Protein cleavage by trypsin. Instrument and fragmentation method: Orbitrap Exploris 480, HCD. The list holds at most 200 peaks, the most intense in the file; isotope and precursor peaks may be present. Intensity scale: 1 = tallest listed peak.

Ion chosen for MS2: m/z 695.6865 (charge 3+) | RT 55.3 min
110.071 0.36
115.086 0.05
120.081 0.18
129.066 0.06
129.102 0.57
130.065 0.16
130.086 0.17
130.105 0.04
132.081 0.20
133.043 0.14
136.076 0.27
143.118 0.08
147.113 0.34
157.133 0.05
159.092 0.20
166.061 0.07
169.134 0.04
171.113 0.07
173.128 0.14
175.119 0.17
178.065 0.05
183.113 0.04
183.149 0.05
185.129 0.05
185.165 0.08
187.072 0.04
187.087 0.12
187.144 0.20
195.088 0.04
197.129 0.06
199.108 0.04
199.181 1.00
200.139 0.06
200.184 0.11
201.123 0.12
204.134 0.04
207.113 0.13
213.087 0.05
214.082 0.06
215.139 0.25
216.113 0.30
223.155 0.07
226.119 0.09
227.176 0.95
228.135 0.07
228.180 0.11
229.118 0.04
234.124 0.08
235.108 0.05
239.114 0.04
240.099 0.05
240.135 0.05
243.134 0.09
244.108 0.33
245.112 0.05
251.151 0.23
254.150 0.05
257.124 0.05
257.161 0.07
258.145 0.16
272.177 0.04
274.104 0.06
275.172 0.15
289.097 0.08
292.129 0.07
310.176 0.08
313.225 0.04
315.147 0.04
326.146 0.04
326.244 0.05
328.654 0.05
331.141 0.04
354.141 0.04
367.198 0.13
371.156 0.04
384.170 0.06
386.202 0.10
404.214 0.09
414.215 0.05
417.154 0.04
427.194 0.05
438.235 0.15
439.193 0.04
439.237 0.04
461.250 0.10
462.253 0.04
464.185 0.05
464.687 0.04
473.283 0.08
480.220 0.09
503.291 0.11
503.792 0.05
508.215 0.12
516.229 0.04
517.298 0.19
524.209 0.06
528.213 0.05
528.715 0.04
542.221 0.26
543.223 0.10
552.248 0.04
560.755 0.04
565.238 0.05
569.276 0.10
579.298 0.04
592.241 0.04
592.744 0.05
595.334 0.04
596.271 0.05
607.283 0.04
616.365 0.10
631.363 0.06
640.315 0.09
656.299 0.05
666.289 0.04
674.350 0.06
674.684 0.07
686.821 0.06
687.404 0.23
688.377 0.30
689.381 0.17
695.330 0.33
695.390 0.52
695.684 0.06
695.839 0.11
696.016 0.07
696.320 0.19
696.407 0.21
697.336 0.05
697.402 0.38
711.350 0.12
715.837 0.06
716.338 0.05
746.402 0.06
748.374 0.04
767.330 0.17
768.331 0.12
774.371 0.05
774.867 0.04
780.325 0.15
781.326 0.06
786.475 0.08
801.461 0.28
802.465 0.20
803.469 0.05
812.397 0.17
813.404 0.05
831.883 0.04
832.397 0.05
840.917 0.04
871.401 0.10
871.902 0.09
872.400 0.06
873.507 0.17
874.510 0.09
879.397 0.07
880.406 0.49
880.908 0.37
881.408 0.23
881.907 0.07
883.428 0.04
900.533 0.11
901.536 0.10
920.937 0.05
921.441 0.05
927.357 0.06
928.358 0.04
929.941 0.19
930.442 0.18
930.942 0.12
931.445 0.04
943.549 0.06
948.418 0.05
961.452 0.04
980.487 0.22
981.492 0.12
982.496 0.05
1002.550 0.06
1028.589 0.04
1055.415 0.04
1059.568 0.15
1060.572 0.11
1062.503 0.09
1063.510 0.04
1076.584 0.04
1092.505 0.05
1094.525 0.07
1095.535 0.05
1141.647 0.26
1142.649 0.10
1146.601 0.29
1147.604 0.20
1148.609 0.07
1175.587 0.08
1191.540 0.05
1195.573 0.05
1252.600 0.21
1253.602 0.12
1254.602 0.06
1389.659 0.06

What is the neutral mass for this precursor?
With 1.00728 as the proton mass, (m/z − 1.00728) × 3 = 2084.038 Da.

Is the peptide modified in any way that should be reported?
No, none to report.

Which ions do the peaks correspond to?
147.113 y1 | 310.176 y2 | 367.198 y3 | 438.235 y4 | 569.276 y5 | 640.315 y6 | 711.350 y7 | 812.397 y8 | 883.428 y9 | 980.487 y10 | 1094.525 y11 | 1195.573 y12 | 1252.600 y13 | 1389.659 y14 | 774.371 y16++ | 831.883 y17++ | 880.406 y18++ | 929.941 y19++ | 227.176 b2 | 326.244 b3 | 129.102 y1-H2O | 130.086 y1-NH3 | 552.248 y5-NH3 | 686.821 y14-NH3++ | 871.401 y18-H2O++ | 920.937 y19-H2O++ | 961.452 b20-NH3++ | 199.181 a2 | 695.684 parent+++ | 274.104 internal DSA | 292.129 internal AGY | 331.141 internal AMAG | 371.156 internal PDSA | 508.215 internal PDSAH | 565.238 internal PDSAHG | 110.071 immonium H | 136.076 immonium Y | 130.105 y1-H2O M+1 | 200.184 a2 M+1 | 228.180 b2 M+1 | 439.237 y4 M+1 | 696.016 parent+++ M+1 | 774.867 y16++ M+1 | 813.404 y8 M+1 | 871.902 y18-H2O++ M+1 | 872.400 y18-H2O++ M+2 | 880.908 y18++ M+1 | 881.408 y18++ M+2 | 881.907 y18++ M+3 | 921.441 y19-H2O++ M+1 | 930.442 y19++ M+1 | 930.942 y19++ M+2 | 931.445 y19++ M+3 | 981.492 y10 M+1 | 982.496 y10 M+2 | 1095.535 y11 M+1 | 1253.602 y13 M+1 | 1254.602 y13 M+2

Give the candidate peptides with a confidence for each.
#1 IIVPDSAHGTNPATAAMAGYK 0.99

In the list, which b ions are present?
b2 and b3.

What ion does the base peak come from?
Ion a2 is the peak at m/z 199.181: the first 2 residues (II), charge 1+, minus CO.